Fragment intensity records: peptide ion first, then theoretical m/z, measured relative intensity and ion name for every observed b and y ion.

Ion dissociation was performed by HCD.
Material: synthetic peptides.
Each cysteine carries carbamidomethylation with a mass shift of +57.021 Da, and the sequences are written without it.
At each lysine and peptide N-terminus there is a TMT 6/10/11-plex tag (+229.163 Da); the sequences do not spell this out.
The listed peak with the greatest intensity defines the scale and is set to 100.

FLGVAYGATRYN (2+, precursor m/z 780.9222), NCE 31
133.061 4 y1
296.124 11 y2
377.239 99 b1
452.225 5 y3
490.323 63 b2
547.344 51 b3
553.273 7 y4
624.310 5 y5
633.364 88 b10^2
646.413 65 b4
681.331 27 y6
714.896 33 b11^2
717.450 86 b5
844.395 32 y7
880.513 41 b6
915.432 68 y8
937.534 31 b7
1008.572 34 b8
1014.500 17 y9
1071.522 98 y10
1109.619 16 b9
1184.606 100 y11

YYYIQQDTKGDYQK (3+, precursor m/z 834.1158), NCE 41
376.276 57 y1
393.234 100 b1
504.334 22 y2
556.297 94 b2
598.856 8 y6^2
649.379 36 y7^2
667.398 58 y3
706.893 5 y8^2
719.360 76 b3
770.922 4 y9^2
782.425 8 y4
831.451 7 b9^2
832.444 33 b4
834.951 7 y10^2
839.446 27 y5
891.494 4 y11^2
917.475 6 b11^2
960.503 13 b5
973.025 5 y12^2
1054.557 5 y13^2
1203.588 11 b7

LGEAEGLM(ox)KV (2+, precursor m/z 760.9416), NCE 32
343.254 100 b1
400.276 27 b2
475.344 38 y2
529.318 82 b3
600.355 33 b4
622.380 16 y3
702.402 42 b9^2
735.464 5 y4
786.419 17 b6
792.485 28 y5
899.504 22 b7
921.528 7 y6
992.565 15 y7
1046.539 7 b8
1121.607 3 y8
1178.629 21 y9

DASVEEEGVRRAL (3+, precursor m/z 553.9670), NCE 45
132.102 6 y1
203.139 3 y2
336.219 30 y6^2
345.197 36 b1
359.240 13 y3
400.741 16 y7^2
416.234 41 b2
465.262 9 y8^2
503.266 100 b3
529.783 2 y9^2
579.317 1 y10^2
602.335 36 b4
622.833 2 y11^2
651.330 2 b10^2
658.352 9 y12^2
671.431 2 y6
731.377 22 b5
860.420 6 b6
989.462 1 b7
1046.484 1 b8
1058.559 1 y9

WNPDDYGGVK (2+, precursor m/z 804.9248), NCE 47
376.276 100 y1
416.250 94 b1
475.344 16 y2
530.292 42 b2
532.366 18 y3
589.387 28 y4
627.345 4 b3
742.372 10 b4
752.450 16 y5
857.399 13 b5
867.477 5 y6
982.504 2 y7
1079.557 3 y8

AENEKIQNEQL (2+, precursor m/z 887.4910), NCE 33
260.160 7 y2
301.207 19 b1
389.203 2 y3
430.250 25 b2
503.246 3 y4
515.800 27 b5^2
544.293 9 b3
572.342 30 b6^2
631.305 4 y5
636.372 49 b7^2
673.335 18 b4
693.393 47 b8^2
757.914 100 b9^2
821.944 96 b10^2
1030.593 10 b5
1101.646 8 y7
1143.677 11 b6
1230.689 3 y8
1271.736 6 b7
1344.732 5 y9
1385.779 2 b8
1473.775 4 y10
1514.822 2 b9

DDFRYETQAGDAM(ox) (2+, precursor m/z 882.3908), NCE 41
166.053 41 y1
237.090 18 y2
345.197 34 b1
352.117 2 y3
409.139 1 y4
460.224 100 b2
480.176 1 y5
528.253 19 b6^2
578.777 8 b7^2
607.292 16 b3
642.807 26 b8^2
678.325 11 b9^2
706.836 17 b10^2
763.394 4 b4
764.349 65 b11^2
799.868 3 b12^2
1055.500 3 b6
1156.547 3 b7
1284.606 2 b8

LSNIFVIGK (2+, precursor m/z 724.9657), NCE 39
343.254 66 b1
376.276 93 y1
430.286 34 b2
433.297 99 y2
544.329 100 b3
546.381 77 y3
645.450 44 y4
657.413 68 b4
792.518 70 y5
804.482 88 b5
903.550 78 b6
905.602 15 y6
1016.634 32 b7
1019.645 14 y7
1073.656 11 b8
1106.677 37 y8

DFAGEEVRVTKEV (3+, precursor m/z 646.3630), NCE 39
118.086 2 y1
345.197 100 b1
480.806 31 y6^2
492.266 36 b2
530.340 78 y7^2
563.303 38 b3
567.293 12 b8^2
594.861 14 y8^2
604.387 21 y3
616.827 1 b9^2
620.324 41 b4
667.351 1 b10^2
687.893 5 y10^2
705.434 38 y4
723.412 8 y11^2
749.367 53 b5
796.946 26 y12^2
804.503 25 y5
878.409 53 b6
977.478 6 b7
1374.779 2 y10

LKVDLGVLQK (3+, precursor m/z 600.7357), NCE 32
252.671 1 y2^2
309.213 4 y3^2
343.254 2 b1
350.760 5 b2^2
376.276 13 y1
400.294 6 b3^2
457.807 100 b4^2
504.334 21 y2
514.349 15 b5^2
542.860 24 b6^2
592.394 35 b7^2
617.418 21 y3
648.936 20 b8^2
712.966 6 b9^2
716.487 4 y4
729.476 5 y9^2
773.508 9 y5
886.592 20 y6
914.608 2 b4
1001.619 2 y7
1084.713 1 b6
1183.781 2 b7

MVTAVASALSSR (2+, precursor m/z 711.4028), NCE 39
175.119 43 y1
262.151 9 y2
349.183 9 y3
361.211 100 b1
460.279 40 b2
462.267 5 y4
533.304 6 y5
561.327 23 b3
620.336 8 y6
632.364 40 b4
691.373 16 y7
731.432 28 b5
790.442 11 y8
802.469 15 b6
861.479 15 y9
889.501 11 b7
960.539 8 b8
962.527 32 y10
1061.595 29 y11
1073.623 4 b9
1160.655 1 b10

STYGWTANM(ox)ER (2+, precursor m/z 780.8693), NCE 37
175.119 100 y1
304.162 15 y2
317.202 36 b1
418.250 38 b2
581.313 28 b3
638.335 54 b4
824.414 49 b5
925.462 44 b6
996.499 33 b7
1110.542 31 b8

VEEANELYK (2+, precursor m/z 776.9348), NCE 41
329.239 89 b1
376.276 93 y1
458.281 100 b2
539.339 74 y2
587.324 99 b3
652.423 39 y3
658.361 54 b4
772.404 71 b5
781.466 14 y4
895.509 14 y5
901.446 90 b6
966.546 13 y6
1014.531 27 b7
1095.588 7 y7
1177.594 7 b8
1224.631 8 y8